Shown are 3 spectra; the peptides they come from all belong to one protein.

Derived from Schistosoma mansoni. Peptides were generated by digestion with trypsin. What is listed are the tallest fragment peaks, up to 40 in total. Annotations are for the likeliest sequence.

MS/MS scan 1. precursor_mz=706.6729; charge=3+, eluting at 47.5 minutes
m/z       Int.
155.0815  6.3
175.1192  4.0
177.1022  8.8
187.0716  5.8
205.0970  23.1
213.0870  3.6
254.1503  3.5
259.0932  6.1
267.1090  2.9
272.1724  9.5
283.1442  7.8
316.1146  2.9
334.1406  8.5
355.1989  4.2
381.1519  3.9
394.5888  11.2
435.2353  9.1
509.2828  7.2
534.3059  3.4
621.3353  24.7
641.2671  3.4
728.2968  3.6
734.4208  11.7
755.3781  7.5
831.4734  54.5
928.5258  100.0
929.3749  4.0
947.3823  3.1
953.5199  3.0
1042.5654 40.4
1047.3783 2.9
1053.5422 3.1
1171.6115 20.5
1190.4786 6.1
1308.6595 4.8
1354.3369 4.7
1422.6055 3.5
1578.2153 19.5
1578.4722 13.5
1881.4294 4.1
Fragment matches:
y1	175.1192
a2	177.1022
internal-GE	187.0716
b2	205.0970
internal-EE	259.0932
internal-HQ(+0.98)	267.1090
y2	272.1724
internal-GEE	316.1146
b3	334.1406
internal-HQ(+0.98)N	381.1519
y3	435.2353
y4	534.3059
y5	621.3353
internal-PYHQ(+0.98)N	641.2671
y6	734.4208
y7	831.4734
y8	928.5258
b8-H2O	929.3749
b8	947.3823
y9	1042.5654
y10	1171.6115
b10	1190.4786
y11	1308.6595
Rank 1: FGEESPYHQ(+0.98)NPPLSVYPR
Reliability: 85%
Alternatives: FGEESPYHQN(+0.98)PPLSVYPR, probability 15%

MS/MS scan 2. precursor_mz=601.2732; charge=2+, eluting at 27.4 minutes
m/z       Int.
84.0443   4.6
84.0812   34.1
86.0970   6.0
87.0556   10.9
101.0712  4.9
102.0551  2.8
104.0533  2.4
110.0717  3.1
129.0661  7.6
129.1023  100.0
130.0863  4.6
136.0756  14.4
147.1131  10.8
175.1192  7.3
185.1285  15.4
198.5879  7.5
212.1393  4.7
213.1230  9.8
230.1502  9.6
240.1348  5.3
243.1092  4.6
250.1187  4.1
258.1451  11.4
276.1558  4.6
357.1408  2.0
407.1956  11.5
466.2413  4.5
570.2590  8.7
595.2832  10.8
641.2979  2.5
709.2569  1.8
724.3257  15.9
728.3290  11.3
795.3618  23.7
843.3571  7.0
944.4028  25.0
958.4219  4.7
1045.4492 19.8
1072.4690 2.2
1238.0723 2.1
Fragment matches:
E-H2O immonium	84.0443
K-NH3 immonium	84.0812
E immonium	102.0551
M immonium	104.0533
a1	129.1023
y1-NH3	130.0863
Y immonium	136.0756
y1	147.1131
a2	230.1502
b2-H2O	240.1348
b2	258.1451
y2	276.1558
y3	407.1956
y4	570.2590
y5	641.2979
y6	728.3290
y7	843.3571
y8	944.4028
y9	1045.4492
Rank 1: (+57.02)-VTTDSAYMEK
Reliability: 85%

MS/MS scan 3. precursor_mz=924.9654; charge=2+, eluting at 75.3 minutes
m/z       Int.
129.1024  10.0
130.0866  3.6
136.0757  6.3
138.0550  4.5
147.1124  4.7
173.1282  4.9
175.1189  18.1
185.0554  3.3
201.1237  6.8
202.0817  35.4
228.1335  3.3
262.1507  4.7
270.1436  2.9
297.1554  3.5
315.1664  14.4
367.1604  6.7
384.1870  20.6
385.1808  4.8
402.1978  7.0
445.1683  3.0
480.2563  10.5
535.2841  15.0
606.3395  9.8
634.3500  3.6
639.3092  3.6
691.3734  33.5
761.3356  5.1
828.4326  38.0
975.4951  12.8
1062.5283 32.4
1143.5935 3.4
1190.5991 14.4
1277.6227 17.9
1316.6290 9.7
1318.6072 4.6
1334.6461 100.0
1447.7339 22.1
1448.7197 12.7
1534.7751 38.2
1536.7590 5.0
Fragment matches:
internal-LS-CO	173.1282
y1	175.1189
b2-NH3	185.0554
internal-LS	201.1237
b2	202.0817
internal-NL	228.1335
y2	262.1507
b3-H2O	297.1554
b3	315.1664
b4-H2O	384.1870
b4	402.1978
y5	535.2841
y6	634.3500
y12^2+	639.3092
y7	691.3734
y8	828.4326
y9	975.4951
y10	1062.5283
y11	1190.5991
y12	1277.6227
y13-H2O	1316.6290
y13	1334.6461
y14	1447.7339
y15	1534.7751
Rank 1: SNLSIGSQSFHGVSSVSR
Reliability: 99%

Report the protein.
Pyruvate kinase (A0A3Q0KH21).

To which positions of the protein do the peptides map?
SNLSIGSQSFHGVSSVSR (4-21), FGEESPYHQNPPLSVYPR (22-39), VTTDSAYMEK (154-163).

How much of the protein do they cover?
Coverage 8% (46/561 residues).